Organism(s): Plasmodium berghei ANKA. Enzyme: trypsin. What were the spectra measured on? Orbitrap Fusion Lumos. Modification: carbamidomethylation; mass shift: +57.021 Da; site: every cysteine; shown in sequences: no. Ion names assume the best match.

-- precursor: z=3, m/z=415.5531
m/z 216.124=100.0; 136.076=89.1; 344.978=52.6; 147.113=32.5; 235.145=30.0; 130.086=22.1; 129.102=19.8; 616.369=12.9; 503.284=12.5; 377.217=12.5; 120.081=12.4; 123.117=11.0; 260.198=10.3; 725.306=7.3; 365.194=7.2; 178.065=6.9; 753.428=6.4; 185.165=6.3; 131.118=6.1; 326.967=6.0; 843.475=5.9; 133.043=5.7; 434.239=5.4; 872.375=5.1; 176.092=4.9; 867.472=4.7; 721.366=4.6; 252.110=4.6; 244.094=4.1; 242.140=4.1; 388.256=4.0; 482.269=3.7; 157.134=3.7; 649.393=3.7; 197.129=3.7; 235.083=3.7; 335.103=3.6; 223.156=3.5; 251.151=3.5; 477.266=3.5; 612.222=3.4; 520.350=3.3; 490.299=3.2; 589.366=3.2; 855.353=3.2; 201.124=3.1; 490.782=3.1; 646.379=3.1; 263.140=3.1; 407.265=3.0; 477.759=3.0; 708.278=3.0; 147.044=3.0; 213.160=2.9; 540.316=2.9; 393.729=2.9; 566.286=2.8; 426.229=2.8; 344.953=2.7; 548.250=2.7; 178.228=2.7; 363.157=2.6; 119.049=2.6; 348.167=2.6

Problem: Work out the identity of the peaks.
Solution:
m/z 147.11: y1+ +K
m/z 260.20: y2+ +I
m/z 407.27: y3+ +F
m/z 520.35: y4+ +L
m/z 649.39: y5+ +E
m/z 393.73: y6++ +H
m/z 843.48: y7+ +G
m/z 566.29: y9++ +CQ
m/z 725.31: b6+
m/z 363.16: b6++
m/z 129.10: y1-H2O+
m/z 130.09: y1-NH3+
m/z 477.27: y8-H2O++
m/z 477.76: y8-NH3++
m/z 708.28: b6-NH3+
m/z 120.08: imm(F)
m/z 133.04: imm(C(cam))

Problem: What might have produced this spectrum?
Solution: LCQGHELFIK
Confidence: 0.99

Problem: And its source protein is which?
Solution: diacylglycerol kinase (ATP) (PBANKA_0831200, A0A509AIW8), residues 1218 to 1227.

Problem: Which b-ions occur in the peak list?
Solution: b6.